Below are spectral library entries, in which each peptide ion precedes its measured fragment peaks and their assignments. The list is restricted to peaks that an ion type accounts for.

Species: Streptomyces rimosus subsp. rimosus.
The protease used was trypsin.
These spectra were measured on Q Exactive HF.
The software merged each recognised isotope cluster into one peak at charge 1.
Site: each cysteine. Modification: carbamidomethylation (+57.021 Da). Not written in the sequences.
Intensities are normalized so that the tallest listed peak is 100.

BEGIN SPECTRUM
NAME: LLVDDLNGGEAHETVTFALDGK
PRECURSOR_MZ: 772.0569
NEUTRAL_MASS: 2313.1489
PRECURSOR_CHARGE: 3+
#Peak m/z	relative abundance (%)	annotation
199.181	100	a2
204.135	30	y2
227.176	64	b2
319.161	25	y3
330.130	16	int. VDD
503.286	15	y5
650.354	11	y6
951.518	13	y9
986.466	10	y19-NH3²⁺
1080.560	12	y10
1217.616	14	y11
1288.665	17	y12
1531.734	31	y15
1645.790	28	y16
1758.879	17	y17
1873.905	21	y18
1988.923	40	y19
2087.990	44	y20
END SPECTRUM
Confidence in the match: 0.99

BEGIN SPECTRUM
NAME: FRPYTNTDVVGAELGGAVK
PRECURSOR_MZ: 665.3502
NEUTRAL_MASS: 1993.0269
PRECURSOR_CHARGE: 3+
#Peak m/z	relative abundance (%)	annotation
147.113	9	y1
228.135	10	int. VGA
287.150	11	b2-NH3
304.179	9	b2
357.178	13	int. VGAE
431.263	14	y5
544.348	10	y6
673.393	10	y7
744.433	14	y8
779.382	11	b6
801.449	70	y9
900.521	17	y10
995.462	100	b8
1094.529	33	b9
1321.641	22	b12
END SPECTRUM
Confidence in the match: 0.99